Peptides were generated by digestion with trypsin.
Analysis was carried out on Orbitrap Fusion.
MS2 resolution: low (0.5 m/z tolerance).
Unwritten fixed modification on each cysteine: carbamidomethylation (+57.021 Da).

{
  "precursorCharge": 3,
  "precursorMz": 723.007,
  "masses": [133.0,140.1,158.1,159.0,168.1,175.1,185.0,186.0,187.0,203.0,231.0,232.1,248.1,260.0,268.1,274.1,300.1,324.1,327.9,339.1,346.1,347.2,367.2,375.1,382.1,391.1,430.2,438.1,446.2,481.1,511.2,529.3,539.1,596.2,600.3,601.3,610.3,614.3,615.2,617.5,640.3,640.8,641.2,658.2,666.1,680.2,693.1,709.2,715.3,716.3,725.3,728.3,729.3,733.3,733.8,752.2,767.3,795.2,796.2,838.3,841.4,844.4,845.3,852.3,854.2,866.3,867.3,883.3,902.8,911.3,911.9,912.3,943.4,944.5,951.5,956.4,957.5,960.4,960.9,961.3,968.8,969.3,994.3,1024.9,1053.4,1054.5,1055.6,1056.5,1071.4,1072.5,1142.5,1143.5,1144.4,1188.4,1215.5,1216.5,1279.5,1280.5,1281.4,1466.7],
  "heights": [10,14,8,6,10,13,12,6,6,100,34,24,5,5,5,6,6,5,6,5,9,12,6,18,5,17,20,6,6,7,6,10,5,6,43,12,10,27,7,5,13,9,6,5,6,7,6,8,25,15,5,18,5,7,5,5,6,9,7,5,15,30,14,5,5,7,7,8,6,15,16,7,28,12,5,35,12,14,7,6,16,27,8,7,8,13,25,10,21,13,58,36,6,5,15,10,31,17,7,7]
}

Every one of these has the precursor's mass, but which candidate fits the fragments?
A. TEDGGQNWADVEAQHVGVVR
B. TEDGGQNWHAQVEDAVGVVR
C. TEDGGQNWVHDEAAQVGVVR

TEDGGQNWHAQVEDAVGVVR, candidate B. b and y ions with a match: 16 for A, 20 for B and 15 for C.

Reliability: 0.99
Ion assignments: 175.1 y(1), 274.1 y(2), 430.2 y(4), 529.3 y(5), 600.3 y(6), 715.3 y(7), 844.4 y(8), 943.4 y(9), 1071.4 y(10), 1142.5 y(11), 1279.5 y(12), 640.3 y(12)(2+), 733.3 y(13)(2+), 911.9 y(17)(2+), 969.3 y(18)(2+), 231.0 b(2), 346.1 b(3), 158.1 y(1)-NH3, 1054.5 y(10)-NH3, 327.9 b(3)-H2O, 203.0 a(2), 375.1 a(4), 960.4 y(18)-NH3(2+) or y(18)-H2O(2+), 601.3 y(6) isotope, 716.3 y(7) isotope, 845.3 y(8) isotope, 944.5 y(9) isotope, 1072.5 y(10) isotope, 1143.5 y(11) isotope, 1280.5 y(12) isotope